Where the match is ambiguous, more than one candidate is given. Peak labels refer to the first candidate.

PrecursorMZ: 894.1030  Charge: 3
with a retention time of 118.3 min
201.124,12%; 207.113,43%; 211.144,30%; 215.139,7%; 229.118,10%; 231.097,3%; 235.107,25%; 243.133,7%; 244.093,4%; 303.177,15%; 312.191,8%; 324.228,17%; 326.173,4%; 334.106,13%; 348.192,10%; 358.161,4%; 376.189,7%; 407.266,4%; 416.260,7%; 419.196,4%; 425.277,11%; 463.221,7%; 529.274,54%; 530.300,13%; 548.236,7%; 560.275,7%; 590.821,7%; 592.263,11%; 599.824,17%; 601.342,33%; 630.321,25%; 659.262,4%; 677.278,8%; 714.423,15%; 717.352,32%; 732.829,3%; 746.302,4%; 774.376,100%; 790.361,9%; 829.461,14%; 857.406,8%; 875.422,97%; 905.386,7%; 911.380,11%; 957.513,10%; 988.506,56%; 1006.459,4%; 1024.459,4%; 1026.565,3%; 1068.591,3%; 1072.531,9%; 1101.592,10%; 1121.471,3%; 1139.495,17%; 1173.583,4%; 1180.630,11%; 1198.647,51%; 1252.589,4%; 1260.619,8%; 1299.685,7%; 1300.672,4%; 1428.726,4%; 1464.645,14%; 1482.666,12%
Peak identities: 303.18 -> y3, 529.27 -> y5, 630.32 -> y6, 717.35 -> y7, 774.38 -> y8, 875.42 -> y9, 988.51 -> y10, 1101.59 -> y11, 1198.65 -> y12, 599.82 -> y12^2, 1299.69 -> y13, 1428.73 -> y14, 235.11 -> b2, 348.19 -> b3, 463.22 -> b4, 592.26 -> b5, 911.38 -> b8, 1024.46 -> b9, 1139.50 -> b10, 1482.67 -> b13, 857.41 -> y9-H2O, 1180.63 -> y12-H2O, 590.82 -> y12-H2O^2, 746.30 -> b7-H2O, 1006.46 -> b9-H2O, 1121.47 -> b10-H2O, 1464.65 -> b13-H2O, 207.11 -> a2, 201.12 -> int. LD-CO, 211.14 -> int. PI, 215.14 -> int. LT, 229.12 -> int. LD, 231.10 -> int. ET, 243.13 -> int. IE, 312.19 -> int. TPI, 324.23 -> int. PIL, 358.16 -> int. LDE, 376.19 -> int. FLD, 425.28 -> int. TPIL
Call: SFLDEN[Deamidated]GFLDIETPILTGSTPEGAR (prob. 0.95)
Modifications: deamidation on N6 | Chemical formula: C118H182N28O43 | Calculated monoisotopic mass: 2679.2916 Da | Matched intensity: 79% | Bond coverage: 18 of 24 | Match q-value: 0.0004 | Residues whose order the peaks leave open: S1-F2, N6-F8, P21-E22, G23-R25

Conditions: Species listed for the study: Escherichia coli and Bacillus subtilis subsp. subtilis 6051-HGW. The sample: strain: ATCC 6051; material: cells; medium: Bacillus minimal medium with glucose; treatment: glucose-2-13C labeling; dose: 0% 13C2 glucose (natural abundance). The enzyme used for digestion was trypsin. MS instrument: Q Exactive Plus | fragmentation: HCD.